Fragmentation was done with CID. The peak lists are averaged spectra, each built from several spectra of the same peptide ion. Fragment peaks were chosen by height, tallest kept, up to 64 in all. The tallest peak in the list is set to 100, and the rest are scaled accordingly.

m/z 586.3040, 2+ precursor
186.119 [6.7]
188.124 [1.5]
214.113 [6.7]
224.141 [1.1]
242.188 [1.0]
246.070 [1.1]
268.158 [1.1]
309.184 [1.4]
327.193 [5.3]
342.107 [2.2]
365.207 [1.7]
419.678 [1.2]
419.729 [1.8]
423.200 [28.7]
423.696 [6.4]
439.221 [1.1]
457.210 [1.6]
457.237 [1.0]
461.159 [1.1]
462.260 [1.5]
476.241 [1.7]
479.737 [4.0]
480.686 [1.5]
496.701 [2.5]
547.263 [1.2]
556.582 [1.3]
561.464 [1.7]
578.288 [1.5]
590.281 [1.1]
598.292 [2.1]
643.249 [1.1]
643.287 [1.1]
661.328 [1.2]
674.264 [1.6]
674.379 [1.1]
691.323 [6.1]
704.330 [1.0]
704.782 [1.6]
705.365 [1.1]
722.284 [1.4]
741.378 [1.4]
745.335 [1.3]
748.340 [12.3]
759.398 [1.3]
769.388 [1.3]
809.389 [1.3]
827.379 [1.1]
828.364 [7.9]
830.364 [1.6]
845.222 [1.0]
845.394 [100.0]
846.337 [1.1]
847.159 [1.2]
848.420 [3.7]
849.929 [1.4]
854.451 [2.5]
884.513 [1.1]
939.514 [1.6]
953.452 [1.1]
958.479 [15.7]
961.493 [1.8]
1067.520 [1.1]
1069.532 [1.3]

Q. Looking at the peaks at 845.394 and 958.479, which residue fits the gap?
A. The gap amounts to 113.085; the matching residue is leucine or isoleucine (L/I) at residue mass 113.084.

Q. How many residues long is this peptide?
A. Peptide length = 10 residues.

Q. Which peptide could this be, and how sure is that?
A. NVLPGGSWWR (prob. 99%)

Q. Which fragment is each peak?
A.
547.26 → y3+
691.32 → y5+
748.34 → y6+
845.39 → y7+
423.20 → y7++
958.48 → y8+
479.74 → y8++
214.11 → b2+
327.19 → b3+
827.38 → y7-H2O+
828.36 → y7-NH3+
309.18 → b3-H2O+
186.12 → a2+
268.16 → internal LPG
423.70 → y7++ isotope

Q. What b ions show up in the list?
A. b2 and b3.